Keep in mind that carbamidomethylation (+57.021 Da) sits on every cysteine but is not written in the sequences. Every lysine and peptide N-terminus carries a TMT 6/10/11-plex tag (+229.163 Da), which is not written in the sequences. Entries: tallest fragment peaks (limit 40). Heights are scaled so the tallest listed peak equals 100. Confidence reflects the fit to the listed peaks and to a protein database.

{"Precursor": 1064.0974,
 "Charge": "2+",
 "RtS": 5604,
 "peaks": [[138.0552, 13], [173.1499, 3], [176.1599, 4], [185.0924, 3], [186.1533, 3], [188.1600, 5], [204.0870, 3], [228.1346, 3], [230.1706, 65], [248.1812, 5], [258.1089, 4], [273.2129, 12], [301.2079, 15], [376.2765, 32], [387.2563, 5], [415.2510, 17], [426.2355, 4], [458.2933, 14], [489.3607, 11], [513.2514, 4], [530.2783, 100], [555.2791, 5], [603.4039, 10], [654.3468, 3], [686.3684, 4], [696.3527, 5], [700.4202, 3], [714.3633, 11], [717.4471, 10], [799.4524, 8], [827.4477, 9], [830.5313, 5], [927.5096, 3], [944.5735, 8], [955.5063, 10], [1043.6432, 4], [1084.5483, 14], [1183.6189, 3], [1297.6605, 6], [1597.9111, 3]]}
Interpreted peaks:
y1 376.2765
y2 489.3607
y3 603.4039
y4 717.4471
y5 830.5313
y6 944.5735
y7 1043.6432
y12 1597.9111
b1 301.2079
b2 415.2510
b3 530.2783
b5 714.3633
b6 827.4477
b7 955.5063
b8 1084.5483
b9 1183.6189
b10 1297.6605
y4-NH3 700.4202
b3-NH3 513.2514
b5-H2O 696.3527
a1 273.2129
a2 387.2563
a5 686.3684
a6 799.4524
a7 927.5096
int PS 185.0924
int NL 228.1346
int QE 258.1089
int PSLQ 426.2355
int PSLQE 555.2791
int PSLQEV 654.3468
intact tag 230.1706
Sequence: ANDPSLQEVNLNNIK (prob. 0.99)
Mods: only the fixed ones
Formula: C86[13C]8H157N23[15N]2O30
Explained intensity: 89%
Bonds covered: 13 of 14
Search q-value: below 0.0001
Protein: Tropomodulin-2 (Tmod2, Q9JKK7)
Residues the ladder does not order: P4-S5

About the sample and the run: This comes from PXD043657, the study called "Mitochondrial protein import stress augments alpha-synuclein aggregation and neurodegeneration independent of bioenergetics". Species sampled: Mus musculus. The sample: material: spinal cord, Triton X-100 insoluble fraction; extract: 0.5% Triton X-100 insoluble fraction. Proteolytic enzyme: trypsin. The measurements were made on Orbitrap Fusion Lumos.